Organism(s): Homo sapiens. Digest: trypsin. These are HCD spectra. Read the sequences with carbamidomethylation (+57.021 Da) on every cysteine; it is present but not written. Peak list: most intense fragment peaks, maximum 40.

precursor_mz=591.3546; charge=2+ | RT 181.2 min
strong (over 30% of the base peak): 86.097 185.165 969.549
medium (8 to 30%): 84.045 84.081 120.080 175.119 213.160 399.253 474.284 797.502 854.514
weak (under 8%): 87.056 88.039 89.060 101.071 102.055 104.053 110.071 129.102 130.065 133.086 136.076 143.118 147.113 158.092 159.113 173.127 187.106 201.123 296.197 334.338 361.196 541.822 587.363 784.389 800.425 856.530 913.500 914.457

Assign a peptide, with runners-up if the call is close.
VLN[Deamidated]GPLILWR, very high

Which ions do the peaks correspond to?
imm. L/I at 86.097, y1-NH3 at 158.092, y1 at 175.119, a2 at 185.165, b2 at 213.160, y2 at 361.196, y6++ at 399.253, y3 at 474.284, y9++ at 541.822, y4 at 587.363, y6 at 797.502, y7 at 854.514, y8 at 969.549